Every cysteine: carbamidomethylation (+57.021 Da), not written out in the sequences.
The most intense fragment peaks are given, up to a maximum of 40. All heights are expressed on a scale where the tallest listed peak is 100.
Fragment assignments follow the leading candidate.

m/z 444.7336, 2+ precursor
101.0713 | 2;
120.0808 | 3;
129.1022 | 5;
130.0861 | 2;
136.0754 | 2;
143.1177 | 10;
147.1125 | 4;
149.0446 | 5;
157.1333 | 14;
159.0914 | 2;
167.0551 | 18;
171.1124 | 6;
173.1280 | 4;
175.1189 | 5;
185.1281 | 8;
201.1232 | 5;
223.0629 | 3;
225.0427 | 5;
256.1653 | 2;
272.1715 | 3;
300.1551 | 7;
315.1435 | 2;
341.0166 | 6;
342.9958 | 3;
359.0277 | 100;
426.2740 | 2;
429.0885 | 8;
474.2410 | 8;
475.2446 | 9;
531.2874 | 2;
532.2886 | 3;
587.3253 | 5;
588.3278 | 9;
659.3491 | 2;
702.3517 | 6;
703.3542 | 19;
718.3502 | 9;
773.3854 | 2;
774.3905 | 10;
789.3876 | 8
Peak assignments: y1 at 147.1125; y4 at 532.2886; y6 at 718.3502; y7 at 789.3876; b2 at 171.1124; y1-H2O at 129.1022; y1-NH3 at 130.0861; y2-NH3 at 201.1232; a2 at 143.1177; Imm-Q at 101.0713; Imm-W at 159.0914
Best hit: VAGEWQAK (0.90)
Formula: C40H61N11O12
Precursor error: +2.8 ppm
Backbone bonds with an ion: 4 of 7
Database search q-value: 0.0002
Protein: phosphoenolpyruvate carboxylase (MARPO_0030s0078, A0A2R6X8A9)
Precursor neutral mass: 887.453 Da

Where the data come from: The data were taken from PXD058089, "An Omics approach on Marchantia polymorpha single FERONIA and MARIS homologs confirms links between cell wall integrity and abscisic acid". The specimen is from Marchantia polymorpha. Conditions of this sample: run type: fraction series; material: thallus with rhizoids; pooled conditions: Tak-1, Tak-2, Mpfer-1, Mpmri-1; extract: strong cation exchange fractionation; fraction: SCX fraction 6. Digestion enzyme: trypsin. The mass spectrometer used was Q Exactive Plus, with HCD as the fragmentation method.